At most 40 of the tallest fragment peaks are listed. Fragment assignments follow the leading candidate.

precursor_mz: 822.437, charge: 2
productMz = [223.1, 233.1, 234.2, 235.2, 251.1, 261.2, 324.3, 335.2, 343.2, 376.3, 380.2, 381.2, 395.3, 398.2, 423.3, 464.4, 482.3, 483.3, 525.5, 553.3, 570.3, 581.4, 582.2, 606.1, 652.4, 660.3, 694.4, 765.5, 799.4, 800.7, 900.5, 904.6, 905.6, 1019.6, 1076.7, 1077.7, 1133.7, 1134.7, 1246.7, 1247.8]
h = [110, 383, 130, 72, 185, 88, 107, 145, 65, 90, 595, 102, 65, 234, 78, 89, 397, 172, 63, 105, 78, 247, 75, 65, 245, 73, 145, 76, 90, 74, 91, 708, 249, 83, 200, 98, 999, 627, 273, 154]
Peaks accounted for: a2 at 223.1, b2-18 at 233.1, y2 at 234.2, b2 at 251.1, y3 at 335.2, b3-18 at 380.2, b3-18 isotope at 381.2, y7-18^2+ at 395.3, b3 at 398.2, y4-18 at 464.4, y4 at 482.3, y5 at 581.4, y5 isotope at 582.2, y6 at 694.4, y8 at 904.6, y8 isotope at 905.6, y9 at 1019.6, y10 at 1076.7, y10 isotope at 1077.7, y11 at 1133.7, y11 isotope at 1134.7, y12 at 1246.7, y12 isotope at 1247.8
Call: YSFIGGDPLLVFTSK 0.99
Chemical formula: C79H118N16O22
Measured neutral mass: 1642.859 Da

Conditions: Sample conditions: organism: enrichment culture (Acetobacterium wieringae and Comamonas sp.); material: cells; medium: H2/bicarbonate minimal medium; treatment: isoprene; time: 10 days. The proteins were cleaved with trypsin. Acquired on Orbitrap Fusion Lumos with HCD. Fragment masses are of low resolution, good to about 0.5 m/z.